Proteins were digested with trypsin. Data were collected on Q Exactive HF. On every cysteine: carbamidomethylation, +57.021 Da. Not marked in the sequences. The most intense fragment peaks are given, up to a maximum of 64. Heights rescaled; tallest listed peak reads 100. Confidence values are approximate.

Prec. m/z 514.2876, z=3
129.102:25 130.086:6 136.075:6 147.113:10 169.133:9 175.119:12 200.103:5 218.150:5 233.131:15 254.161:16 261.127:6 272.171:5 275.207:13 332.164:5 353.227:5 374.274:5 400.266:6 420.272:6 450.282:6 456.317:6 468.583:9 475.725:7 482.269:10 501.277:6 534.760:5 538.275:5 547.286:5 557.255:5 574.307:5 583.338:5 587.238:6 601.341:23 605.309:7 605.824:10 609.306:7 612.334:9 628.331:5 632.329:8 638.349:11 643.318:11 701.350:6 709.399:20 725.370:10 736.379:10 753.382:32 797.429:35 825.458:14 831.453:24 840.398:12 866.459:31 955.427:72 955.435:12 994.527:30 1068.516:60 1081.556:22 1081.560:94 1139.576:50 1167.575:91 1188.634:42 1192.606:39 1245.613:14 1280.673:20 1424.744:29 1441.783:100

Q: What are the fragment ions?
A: 147.113 = y1; 275.207 = y2; 374.274 = y3; 831.453 = y7; 994.527 = y8; 1188.634 = y10; 1441.783 = y12; 353.227 = b3; 450.282 = b4; 1167.575 = b10; 129.102 = y1-H2O; 130.086 = y1-NH3; 1424.744 = y12-NH3; 169.133 = a2; 1139.576 = a10; 725.370 = internal-PRPPYN; 136.075 = imm(Y)

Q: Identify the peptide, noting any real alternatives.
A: VPRPPYNDDLVKK [0.99]

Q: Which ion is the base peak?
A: At m/z 1441.783: y12, corresponding to the last 12 residues (PRPPYNDDLVKK), charge 1+.